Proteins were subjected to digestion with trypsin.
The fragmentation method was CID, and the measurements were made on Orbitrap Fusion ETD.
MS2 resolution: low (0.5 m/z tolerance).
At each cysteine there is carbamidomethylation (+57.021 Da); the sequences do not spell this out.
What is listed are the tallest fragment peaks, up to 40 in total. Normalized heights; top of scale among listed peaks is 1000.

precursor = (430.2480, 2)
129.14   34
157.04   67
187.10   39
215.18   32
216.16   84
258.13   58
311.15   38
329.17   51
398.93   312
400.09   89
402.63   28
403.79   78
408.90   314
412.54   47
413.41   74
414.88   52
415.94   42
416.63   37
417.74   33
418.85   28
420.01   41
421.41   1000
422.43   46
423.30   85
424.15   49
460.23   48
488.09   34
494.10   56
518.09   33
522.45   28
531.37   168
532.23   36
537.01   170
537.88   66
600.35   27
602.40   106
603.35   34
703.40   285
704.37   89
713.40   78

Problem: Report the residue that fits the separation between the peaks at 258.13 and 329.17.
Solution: Spacing 71.04 -> alanine (A), residue mass 71.04.

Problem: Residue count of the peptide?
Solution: The peptide has 8 residues.

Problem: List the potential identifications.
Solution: (+43.01)-ITAAEALK (highly likely)

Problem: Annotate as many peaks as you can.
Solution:
- 157.04: b1
- 258.13: b2
- 311.15: b3-H2O
- 329.17: b3
- 421.41: parent-H2O^2
- 460.23: y4
- 531.37: y5
- 532.23: y5 M+1
- 600.35: b6
- 602.40: y6
- 603.35: y6 M+1
- 703.40: y7
- 704.37: y7 M+1
- 713.40: b7

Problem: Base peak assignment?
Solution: m/z 421.41 is parent-H2O^2: the whole peptide after loss of water.

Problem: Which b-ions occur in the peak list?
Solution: b1, b2, b3, b6 and b7.

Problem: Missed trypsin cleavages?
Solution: None.

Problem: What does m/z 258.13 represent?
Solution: mz=258.13; ion=b2; description=the first 2 residues (IT), charge 1+